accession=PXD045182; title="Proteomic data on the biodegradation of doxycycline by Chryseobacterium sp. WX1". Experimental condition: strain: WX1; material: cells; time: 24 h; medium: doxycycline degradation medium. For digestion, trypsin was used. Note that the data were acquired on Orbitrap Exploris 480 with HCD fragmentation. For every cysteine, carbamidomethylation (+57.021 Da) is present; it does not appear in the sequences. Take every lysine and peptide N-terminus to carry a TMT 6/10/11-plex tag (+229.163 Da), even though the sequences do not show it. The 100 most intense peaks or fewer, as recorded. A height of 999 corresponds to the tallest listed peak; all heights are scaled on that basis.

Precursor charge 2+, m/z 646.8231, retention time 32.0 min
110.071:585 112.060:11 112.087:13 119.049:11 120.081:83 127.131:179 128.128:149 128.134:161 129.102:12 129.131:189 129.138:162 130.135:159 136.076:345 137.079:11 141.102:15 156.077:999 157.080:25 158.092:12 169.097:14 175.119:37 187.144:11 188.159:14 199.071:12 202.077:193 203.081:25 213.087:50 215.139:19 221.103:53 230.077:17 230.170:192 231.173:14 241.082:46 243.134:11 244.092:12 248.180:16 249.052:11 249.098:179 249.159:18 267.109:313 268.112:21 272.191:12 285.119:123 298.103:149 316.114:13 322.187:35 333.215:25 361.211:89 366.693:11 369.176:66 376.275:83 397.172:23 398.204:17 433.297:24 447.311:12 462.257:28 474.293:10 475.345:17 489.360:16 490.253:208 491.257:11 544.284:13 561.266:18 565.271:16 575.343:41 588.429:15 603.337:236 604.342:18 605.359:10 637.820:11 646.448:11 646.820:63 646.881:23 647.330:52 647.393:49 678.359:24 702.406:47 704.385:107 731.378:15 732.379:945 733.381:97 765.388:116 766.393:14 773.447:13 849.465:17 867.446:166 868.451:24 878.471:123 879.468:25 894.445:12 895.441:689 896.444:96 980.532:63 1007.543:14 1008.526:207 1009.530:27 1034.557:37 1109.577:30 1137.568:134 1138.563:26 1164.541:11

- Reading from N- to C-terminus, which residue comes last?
  The residue is histidine (H).

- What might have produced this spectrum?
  {"MELEYIEH": "confident"}

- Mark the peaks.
  imm(H) at 110.071, reporter at 127.131, reporter at 128.128, reporter at 128.134, reporter at 129.131, reporter at 129.138, reporter at 130.135, imm(Y) at 136.076, imm(Y) iso1 at 137.079, y1 at 156.077, y1 iso1 at 157.080, int EL-28 at 215.139, cleaved tag at 230.170, cleaved tag iso1 at 231.173, int EL at 243.134, y2-18 at 267.109, y2-18 iso1 at 268.112, y2 at 285.119, a1 at 333.215, b1 at 361.211, y3 at 398.204, a2 at 462.257, b2 at 490.253, b2 iso1 at 491.257, y4 at 561.266, a3 at 575.343, b3 at 603.337, b3 iso1 at 604.342, parent-18^2 at 637.820, parent^2 at 646.820, a4 at 704.385, b4 at 732.379, b4 iso1 at 733.381, a5 at 867.446, a5 iso1 at 868.451, b5 at 895.441, b5 iso1 at 896.444, a6 at 980.532, b6 at 1008.526, b6 iso1 at 1009.530, a7 at 1109.577, b7 at 1137.568, b7 iso1 at 1138.563

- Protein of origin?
  Phosphoheptose isomerase (EG352_22690, A0A1Z3VY43, Chryseobacterium indologenes), residues 1 to 8 (shared; other genes: 4).

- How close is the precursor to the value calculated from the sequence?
  Computed m/z 646.8233, giving -0.4 ppm error.